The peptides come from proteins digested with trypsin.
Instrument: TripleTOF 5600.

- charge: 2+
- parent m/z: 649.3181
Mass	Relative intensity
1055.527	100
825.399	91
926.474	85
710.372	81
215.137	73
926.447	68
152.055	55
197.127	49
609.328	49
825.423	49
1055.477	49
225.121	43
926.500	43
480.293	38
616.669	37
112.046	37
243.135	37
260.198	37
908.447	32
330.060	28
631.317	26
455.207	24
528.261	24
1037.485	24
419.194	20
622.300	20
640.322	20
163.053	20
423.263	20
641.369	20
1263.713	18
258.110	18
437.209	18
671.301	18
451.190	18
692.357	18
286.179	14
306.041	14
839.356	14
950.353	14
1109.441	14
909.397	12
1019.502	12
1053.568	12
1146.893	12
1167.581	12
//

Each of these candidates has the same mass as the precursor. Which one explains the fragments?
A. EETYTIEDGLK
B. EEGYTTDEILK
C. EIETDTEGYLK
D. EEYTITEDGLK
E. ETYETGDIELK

(C)
b and y ions matched in the spectrum: 1 for A, 1 for B, 8 for C, 1 for D and 2 for E.

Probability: 99%
Fragment annotation:
  215.137 a2
  225.121 b2-18
  243.135 b2
  260.198 y2
  423.263 y3
  455.207 b4-18
  609.328 y5
  671.301 b6-18
  692.357 y6-18
  710.372 y6
  825.399 y7
  908.447 y8-18
  926.447 y8
  1037.485 y9-18
  1055.477 y9